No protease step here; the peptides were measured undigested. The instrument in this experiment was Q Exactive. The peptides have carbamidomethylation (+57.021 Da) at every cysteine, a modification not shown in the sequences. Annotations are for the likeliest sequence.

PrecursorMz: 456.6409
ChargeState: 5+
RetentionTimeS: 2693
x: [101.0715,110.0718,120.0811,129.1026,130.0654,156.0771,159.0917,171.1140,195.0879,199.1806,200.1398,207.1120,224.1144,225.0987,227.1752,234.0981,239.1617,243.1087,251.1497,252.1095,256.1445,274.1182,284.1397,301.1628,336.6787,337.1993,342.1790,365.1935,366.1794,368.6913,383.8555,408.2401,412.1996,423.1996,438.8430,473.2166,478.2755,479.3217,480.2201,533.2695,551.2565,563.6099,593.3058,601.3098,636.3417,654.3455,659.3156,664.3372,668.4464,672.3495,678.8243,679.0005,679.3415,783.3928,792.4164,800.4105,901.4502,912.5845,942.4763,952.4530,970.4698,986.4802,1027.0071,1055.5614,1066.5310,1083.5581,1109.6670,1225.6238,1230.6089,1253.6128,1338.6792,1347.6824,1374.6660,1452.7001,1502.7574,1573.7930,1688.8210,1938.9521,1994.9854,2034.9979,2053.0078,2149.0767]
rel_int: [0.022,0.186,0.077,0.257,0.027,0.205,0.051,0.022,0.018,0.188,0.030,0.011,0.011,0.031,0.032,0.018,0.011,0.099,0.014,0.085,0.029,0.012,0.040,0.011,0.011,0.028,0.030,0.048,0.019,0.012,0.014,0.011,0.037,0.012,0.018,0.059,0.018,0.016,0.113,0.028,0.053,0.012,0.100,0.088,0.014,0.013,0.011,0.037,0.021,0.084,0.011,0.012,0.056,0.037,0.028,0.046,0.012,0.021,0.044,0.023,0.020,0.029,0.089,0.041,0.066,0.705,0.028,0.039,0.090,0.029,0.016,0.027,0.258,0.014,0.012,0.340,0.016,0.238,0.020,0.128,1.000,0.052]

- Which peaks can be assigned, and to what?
  2053.0078: y19
1083.5581: y9
1573.7930: y14
1374.6660: y12
1938.9521: y17
156.0771: y1
199.1806: a2
110.0718: imm(H)
2034.9979: y19-H2O
243.1087: y2
1230.6089: y10
1027.0071: y19++
601.3098: y5
252.1095: internal GGH
672.3495: y6
120.0811: imm(F)
1066.5310: y9-NH3
473.2166: y4
2149.0767: y20-NH3
159.0917: imm(W)
365.1935: internal LGGH
800.4105: y7
284.1397: internal PW
783.3928: y7-NH3
412.1996: internal PWQ
227.1752: b2
225.0987: y2-H2O
342.1790: y3
200.1398: internal AK
986.4802: y8
256.1445: internal PW-CO
533.2695: y9-H2O++
101.0715: imm(Q)
171.1140: internal LG
366.1794: internal HLD
478.2755: b5
195.0879: internal GH
1688.8210: y15
251.1497: internal HL
654.3455: y6-H2O
563.6099: y15+++
901.4502: y16++
423.1996: internal GHLD
1502.7574: y13
678.8243: y12-H2O++
301.1628: y5++
659.3156: y11++
336.6787: y6++

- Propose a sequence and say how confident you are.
  ILGGHLDAKGSFPWQAKMVSH
Reliability: 0.99

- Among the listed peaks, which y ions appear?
  y1, y2, y3, y4, y5, y6, y7, y8, y9, y10, y11, y12, y13, y14, y15, y16, y17 and y19.